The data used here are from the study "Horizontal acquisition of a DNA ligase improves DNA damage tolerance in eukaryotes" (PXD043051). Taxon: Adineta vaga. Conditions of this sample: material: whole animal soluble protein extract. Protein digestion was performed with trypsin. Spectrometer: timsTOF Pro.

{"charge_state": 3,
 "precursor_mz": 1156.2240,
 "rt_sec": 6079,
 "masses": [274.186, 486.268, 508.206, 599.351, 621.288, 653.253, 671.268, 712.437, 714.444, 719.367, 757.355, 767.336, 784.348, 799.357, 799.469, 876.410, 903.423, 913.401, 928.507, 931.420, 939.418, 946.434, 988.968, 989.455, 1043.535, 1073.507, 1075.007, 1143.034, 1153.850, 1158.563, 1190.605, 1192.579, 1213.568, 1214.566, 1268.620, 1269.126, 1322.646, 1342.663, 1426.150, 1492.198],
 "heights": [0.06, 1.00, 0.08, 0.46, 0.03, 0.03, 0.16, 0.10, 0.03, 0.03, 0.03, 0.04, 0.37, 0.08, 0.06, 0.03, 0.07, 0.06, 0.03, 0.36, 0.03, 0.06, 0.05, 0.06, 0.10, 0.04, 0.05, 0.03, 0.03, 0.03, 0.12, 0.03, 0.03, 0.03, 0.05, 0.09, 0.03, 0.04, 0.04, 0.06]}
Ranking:
  TGYDAYIFPNNTSIGEFVGLMFDESVVPDIR	0.60
  anything else	0.40
Measured neutral mass: 3465.650 Da
Assignments:
508.21 b5
599.35 y5
653.25 b6-18
671.27 b6
784.35 b7
903.42 a8
913.40 b8-18
931.42 b8
1268.62 y23^2+
1269.13 y23^2+ 13C